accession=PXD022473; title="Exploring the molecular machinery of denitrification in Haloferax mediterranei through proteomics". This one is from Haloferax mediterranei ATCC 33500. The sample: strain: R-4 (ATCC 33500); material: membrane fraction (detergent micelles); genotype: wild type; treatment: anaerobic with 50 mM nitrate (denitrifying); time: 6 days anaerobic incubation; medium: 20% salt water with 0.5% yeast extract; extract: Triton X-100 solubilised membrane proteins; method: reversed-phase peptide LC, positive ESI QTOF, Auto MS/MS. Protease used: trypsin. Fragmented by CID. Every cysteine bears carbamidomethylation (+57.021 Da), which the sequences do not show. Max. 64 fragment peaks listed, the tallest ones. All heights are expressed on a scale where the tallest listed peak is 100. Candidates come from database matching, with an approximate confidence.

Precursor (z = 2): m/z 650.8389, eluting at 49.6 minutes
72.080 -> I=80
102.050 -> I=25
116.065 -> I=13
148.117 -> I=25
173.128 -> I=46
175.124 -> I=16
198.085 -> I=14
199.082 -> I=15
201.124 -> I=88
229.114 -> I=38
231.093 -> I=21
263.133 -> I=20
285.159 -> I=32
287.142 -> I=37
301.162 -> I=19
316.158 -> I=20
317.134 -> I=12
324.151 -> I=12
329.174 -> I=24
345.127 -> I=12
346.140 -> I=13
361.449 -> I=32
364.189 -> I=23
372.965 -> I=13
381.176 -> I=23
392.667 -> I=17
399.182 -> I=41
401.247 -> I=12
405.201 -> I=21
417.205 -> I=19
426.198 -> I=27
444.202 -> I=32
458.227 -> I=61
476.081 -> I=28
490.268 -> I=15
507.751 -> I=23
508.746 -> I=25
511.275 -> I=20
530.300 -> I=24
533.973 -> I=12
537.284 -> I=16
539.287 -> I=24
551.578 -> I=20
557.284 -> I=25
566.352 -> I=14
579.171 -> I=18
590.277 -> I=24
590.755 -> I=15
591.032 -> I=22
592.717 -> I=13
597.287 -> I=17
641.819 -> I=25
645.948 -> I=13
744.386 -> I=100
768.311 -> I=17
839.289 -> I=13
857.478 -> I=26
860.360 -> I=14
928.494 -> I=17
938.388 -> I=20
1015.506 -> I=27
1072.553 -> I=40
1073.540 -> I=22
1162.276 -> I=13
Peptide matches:
- VEGSALPEITER 90%
Mods: none | Molecular formula: C55H93N15O21 | Calculated mass: 1299.6670 Da | Error: -2.9 ppm | Protein: AsnC family transcriptional regulator (lrp, I3R177) | Neutral mass: 1299.663 Da
Marked peaks:
| m/z | ion |
|---|---|
| 744.39 | y_6 |
| 201.12 | a_2 |
| 72.08 | Imm-V |
| 1072.55 | y_10 |
| 229.11 | b_2 |
| 444.20 | b_5 |
| 426.20 | b_5-H2O |
| 1015.51 | y_9 |
| 857.48 | y_7 |
| 557.28 | b_6 |
| 641.82 | p-H2O 2+ |
| 539.29 | b_6-H2O |
| 364.19 | y_6-NH3 2+ |
| 405.20 | y_3 |
| 928.49 | y_8 |